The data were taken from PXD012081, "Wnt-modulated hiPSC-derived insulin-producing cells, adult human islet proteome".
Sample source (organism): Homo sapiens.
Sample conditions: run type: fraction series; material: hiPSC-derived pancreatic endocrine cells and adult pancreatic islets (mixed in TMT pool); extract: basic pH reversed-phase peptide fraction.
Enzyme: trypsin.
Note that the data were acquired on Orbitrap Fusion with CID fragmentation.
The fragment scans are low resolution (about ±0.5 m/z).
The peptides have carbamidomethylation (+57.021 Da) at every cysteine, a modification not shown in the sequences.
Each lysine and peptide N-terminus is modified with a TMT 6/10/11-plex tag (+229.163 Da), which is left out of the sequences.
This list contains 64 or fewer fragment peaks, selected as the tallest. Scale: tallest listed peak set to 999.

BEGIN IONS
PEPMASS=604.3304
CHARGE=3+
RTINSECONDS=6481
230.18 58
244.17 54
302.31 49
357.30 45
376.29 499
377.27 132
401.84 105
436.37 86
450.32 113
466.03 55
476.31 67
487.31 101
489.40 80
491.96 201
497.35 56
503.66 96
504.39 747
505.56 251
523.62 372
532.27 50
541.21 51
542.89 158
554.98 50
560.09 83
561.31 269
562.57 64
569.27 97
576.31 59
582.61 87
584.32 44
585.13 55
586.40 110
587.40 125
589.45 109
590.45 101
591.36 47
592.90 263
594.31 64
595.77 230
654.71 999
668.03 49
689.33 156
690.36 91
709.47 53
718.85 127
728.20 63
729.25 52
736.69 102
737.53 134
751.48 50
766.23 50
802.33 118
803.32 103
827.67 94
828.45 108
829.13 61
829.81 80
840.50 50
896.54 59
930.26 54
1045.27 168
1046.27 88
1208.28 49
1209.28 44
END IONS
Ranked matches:
* AQMELQDYVQK [firm, 99%]
Molecular formula: C74[13C]8H133N17[15N]2O24S
Matched intensity: 49%
Bond coverage: 8 of 10
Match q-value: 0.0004
Source protein: Nuclear receptor subfamily 2 group C member 2 (NR2C2, P49116)
Residues whose order the peaks leave open: A1-M3
Fragment ions:
y3²⁺ 302.31
y1 376.29
y1 13C 377.27
b5²⁺ 401.84
b6²⁺ 466.03
y2-NH3 487.31
y2 504.39
b7²⁺ 523.62
a3 532.27
b3 560.09
y3-NH3 586.40
b8-H2O²⁺ 595.77
b9²⁺ 654.71
b4 689.33
b4 13C 690.36
b10-H2O²⁺ 709.47
b10²⁺ 718.85
b5 802.33